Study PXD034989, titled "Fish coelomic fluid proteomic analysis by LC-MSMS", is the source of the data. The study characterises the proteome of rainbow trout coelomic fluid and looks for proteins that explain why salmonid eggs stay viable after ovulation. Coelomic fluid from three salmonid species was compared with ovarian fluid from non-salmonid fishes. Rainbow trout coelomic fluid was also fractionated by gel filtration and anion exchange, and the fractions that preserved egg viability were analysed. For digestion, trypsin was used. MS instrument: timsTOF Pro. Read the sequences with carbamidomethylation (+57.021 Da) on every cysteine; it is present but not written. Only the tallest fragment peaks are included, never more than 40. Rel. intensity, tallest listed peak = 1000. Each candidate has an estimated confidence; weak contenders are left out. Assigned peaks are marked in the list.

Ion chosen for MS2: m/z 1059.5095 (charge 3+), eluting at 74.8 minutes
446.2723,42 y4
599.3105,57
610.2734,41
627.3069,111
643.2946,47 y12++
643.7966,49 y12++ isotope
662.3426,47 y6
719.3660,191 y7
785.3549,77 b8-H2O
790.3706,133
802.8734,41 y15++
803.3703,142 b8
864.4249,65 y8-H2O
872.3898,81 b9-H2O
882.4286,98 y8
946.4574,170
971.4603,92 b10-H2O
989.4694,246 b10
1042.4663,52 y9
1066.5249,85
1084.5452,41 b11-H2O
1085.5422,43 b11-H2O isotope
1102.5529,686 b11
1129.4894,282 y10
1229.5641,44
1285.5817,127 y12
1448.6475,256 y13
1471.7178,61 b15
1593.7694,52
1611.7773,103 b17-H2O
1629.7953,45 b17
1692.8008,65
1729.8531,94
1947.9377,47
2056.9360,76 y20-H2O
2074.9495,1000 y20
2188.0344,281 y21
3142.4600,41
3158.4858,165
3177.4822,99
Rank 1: QLGCGSTVSVLPGNTTGVYGVSCYGSESALR (probable, 90%)
Molecular formula: C133H214N38O48S2 | Theoretical neutral mass: 3175.4914 Da | Mass error: +4.8 ppm | Order not fixed by the main ion series: Q1-V8, S9-V10, P12-T15, G20-V21, S26-E27, S28-R31